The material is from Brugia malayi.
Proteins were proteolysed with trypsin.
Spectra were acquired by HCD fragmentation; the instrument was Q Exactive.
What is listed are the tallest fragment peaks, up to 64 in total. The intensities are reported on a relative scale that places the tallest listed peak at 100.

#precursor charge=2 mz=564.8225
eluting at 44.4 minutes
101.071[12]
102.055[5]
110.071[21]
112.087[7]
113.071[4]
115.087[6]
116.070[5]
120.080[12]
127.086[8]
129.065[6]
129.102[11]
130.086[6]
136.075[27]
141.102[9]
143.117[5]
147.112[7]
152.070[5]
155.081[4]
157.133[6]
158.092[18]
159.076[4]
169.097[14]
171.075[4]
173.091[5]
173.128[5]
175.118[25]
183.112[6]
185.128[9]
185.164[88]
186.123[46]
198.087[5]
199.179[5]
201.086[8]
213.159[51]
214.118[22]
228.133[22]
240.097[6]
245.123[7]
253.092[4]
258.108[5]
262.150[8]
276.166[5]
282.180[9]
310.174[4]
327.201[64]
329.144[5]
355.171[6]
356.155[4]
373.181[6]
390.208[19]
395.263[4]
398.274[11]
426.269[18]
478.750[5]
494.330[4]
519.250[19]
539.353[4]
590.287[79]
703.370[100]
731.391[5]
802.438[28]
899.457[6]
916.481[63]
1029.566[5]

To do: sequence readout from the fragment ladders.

The neutral mass of the precursor (m/z 564.8225, 2+) is 1127.630 Da.

y ladder (C-terminus first), start = water + proton (19.018):
y1 175.118: +156.100 = R
y2 262.150: +87.032 = S
y3 390.208: +128.058 = Q
y4 519.250: +129.042 = E
y5 590.287: +71.037 = A
y6 703.370: +113.083 = L/I
y7 802.438: +99.068 = V
y8 916.481: +114.043 = N
y9 1029.566: +113.085 = L/I
Difference between MH+ and the last y ion: 99.07 = V

b-ion series, N-terminus onward, starting at 1.007 (a proton):
b2 213.159: +212.152 = a gap that fits L/I + V (order open)
b3 327.201: +114.042 = N
b4 426.269: +99.068 = V
b5 539.353: +113.084 = L/I

The peptide assignment is VLNVIAEQSR, for which the calculated mass is 1127.630 Da. The masses do not tell L from I, so that choice is not read from the ladders.

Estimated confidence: very high
Peak assignments:
mz,ion
101.071,Imm-Q
102.055,Imm-E
112.087,Imm-R-NH3
157.133,int(IA-CO)
158.092,y1-NH3
173.091,int(AE-CO)
175.118,y1
185.128,int(IA)
185.164,a2
186.123,int(NV-CO)
201.086,int(AE)
213.159,b2
214.118,int(NV)
228.133,int(LN)
240.097,int(EQ-H2O)
245.123,y2-NH3
258.108,int(EQ)
262.150,y2
310.174,b3-NH3
327.201,b3
329.144,int(AEQ)
373.181,y3-NH3
390.208,y3
398.274,a4
426.269,b4
519.250,y4
539.353,b5
590.287,y5
703.370,y6
802.438,y7
899.457,y8-NH3
916.481,y8
1029.566,y9